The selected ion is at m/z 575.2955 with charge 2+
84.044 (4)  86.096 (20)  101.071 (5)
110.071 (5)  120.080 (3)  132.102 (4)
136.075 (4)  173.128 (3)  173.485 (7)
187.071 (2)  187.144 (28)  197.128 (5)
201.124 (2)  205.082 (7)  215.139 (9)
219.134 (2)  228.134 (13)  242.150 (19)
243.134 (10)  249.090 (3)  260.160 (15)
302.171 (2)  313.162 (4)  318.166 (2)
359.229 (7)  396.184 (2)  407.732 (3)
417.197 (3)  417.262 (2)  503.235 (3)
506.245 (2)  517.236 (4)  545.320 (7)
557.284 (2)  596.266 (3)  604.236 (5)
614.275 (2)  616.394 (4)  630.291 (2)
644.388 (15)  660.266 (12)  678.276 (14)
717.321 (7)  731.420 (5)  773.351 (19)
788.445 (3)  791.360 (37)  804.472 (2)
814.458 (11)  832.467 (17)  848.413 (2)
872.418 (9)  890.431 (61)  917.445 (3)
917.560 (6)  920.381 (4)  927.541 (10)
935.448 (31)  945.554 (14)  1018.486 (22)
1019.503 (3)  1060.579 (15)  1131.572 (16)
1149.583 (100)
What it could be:
* M(+15.99)TATEGAIVQI, probability 99%
Mass error: +1.5 ppm; Share of listed intensity explained: 54%; Bonds covered: 5 of 10; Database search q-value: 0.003; Source protein: T cell receptor alpha variable 1-2 (TRAV1-2, A0A0B4J238)
Fragment ions: 84.044 imm. E-H2O, 86.096 imm. L/I, 101.071 imm. Q, 132.102 y1, 242.150 y2-H2O, 243.134 y2-NH3, 249.090 b2, 260.160 y2, 359.229 y3, 614.275 b7-CH4SO, 660.266 b7-H2O, 678.276 b7, 773.351 b8-H2O, 791.360 b8, 872.418 b9-H2O, 890.431 b9, 1018.486 b10, 1149.583 precursor

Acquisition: The sample comes from Homo sapiens. The sample: run type: fraction series; strain: SK-N-MC expressing HLA-A*02:01; material: cells; health: Ewing sarcoma; treatment: untreated; extract: HLA class I peptides (bb7.2 immunoprecipitation); fraction: 3. The experiment did not involve protease digestion of the sample. Mass spectrometer: Orbitrap Fusion.